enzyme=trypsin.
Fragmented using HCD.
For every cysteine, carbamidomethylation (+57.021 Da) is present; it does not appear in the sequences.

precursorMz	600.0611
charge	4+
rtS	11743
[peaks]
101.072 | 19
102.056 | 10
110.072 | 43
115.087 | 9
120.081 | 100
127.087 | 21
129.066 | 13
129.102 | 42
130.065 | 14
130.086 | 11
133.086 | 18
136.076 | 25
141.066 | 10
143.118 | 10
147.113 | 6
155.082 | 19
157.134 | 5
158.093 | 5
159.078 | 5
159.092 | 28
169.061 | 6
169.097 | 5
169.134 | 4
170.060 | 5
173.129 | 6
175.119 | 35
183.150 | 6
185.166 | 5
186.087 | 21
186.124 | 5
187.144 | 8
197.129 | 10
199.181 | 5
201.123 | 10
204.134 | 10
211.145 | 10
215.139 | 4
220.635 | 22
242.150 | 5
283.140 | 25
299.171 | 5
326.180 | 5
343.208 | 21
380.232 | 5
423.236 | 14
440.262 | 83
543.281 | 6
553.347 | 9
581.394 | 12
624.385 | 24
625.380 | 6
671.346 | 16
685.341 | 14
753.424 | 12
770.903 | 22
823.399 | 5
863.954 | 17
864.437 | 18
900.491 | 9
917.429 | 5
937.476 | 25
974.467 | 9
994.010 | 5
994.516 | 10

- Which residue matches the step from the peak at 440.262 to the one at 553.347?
  gap=113.085; residue=leucine or isoleucine (L/I); residue mass=113.084

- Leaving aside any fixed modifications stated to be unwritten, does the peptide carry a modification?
  No, there is none to report.

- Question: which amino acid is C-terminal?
  Arginine, symbol R.

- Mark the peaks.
  m/z 175.119: y1 +R
m/z 343.208: y3 +PA
m/z 440.262: y4 +P
m/z 220.635: y4²⁺
m/z 553.347: y5 +L
m/z 624.385: y6 +A
m/z 753.424: y7 +E
m/z 900.491: y8 +F
m/z 770.903: y13²⁺
m/z 863.954: y14²⁺ +W
m/z 937.476: y15²⁺ +F
m/z 994.010: y16²⁺ +L
m/z 129.066: b2 +AG
m/z 283.140: b4 +PG
m/z 671.346: b7 +QLF
m/z 158.093: y1-NH3
m/z 326.180: y3-NH3
m/z 423.236: y4-NH3
m/z 101.072: a2
m/z 127.087: GP-CO internal
m/z 155.082: GP internal
m/z 169.097: PA internal
m/z 183.150: LP-CO internal
m/z 186.087: GQ internal
m/z 211.145: LP internal
m/z 242.150: QL internal
m/z 299.171: GQL internal
m/z 102.056: imm E
m/z 110.072: imm H
m/z 120.081: imm F
m/z 159.092: imm W
m/z 994.516: y16²⁺ isotope

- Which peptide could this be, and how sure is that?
  AGPGQLFWAERFHFEALPPAR 0.99

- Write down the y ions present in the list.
  y1, y3, y4, y5, y6, y7, y8, y13, y14, y15 and y16.